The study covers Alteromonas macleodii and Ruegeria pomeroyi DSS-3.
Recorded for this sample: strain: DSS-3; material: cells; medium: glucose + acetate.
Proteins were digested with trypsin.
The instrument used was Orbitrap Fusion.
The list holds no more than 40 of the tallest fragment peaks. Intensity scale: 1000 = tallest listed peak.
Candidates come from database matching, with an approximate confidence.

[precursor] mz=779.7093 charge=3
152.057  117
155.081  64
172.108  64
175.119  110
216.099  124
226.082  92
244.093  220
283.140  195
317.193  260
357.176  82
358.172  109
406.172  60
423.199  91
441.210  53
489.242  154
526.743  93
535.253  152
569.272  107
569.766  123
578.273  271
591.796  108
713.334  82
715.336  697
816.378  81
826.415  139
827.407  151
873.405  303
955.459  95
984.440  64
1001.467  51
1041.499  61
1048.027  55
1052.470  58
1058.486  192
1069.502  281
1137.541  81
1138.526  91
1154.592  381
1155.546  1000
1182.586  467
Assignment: NELGRQEQNLPGQGTPEGDAAR
Match probability: 99%
Formula: C94H153N33O37 | Calculated monoisotopic mass: 2336.1105 Da | Precursor mass error: -1.9 ppm | Cleavages seen: 14 of 21 | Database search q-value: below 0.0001 | From protein: TIGR02302 family protein (SPO0335, Q5LXB7) | Species: Ruegeria pomeroyi | Order taken from the database: N1-E2, G4-E7, P16-E17, G18-D19
Peak labels: int(PG) (155.081); y1 (175.119); a2 (216.099); b2-H2O (226.082); b2 (244.093); int(PGQ) (283.140); y3 (317.193); b3 (357.176); y7++ (358.172); int(PGQGT) (441.210); y5 (489.242); b9-NH3++ (526.743); b9++ (535.253); y12-H2O++ (569.272); y12++ (578.273); b10++ (591.796); y7 (715.336); y8 (816.378); b7 (827.407); y9 (873.405); b8 (955.459); y10-NH3 (984.440); y10 (1001.467); b9-NH3 (1052.470); y11 (1058.486); b9 (1069.502); a10 (1154.592); y12 (1155.546); b10 (1182.586)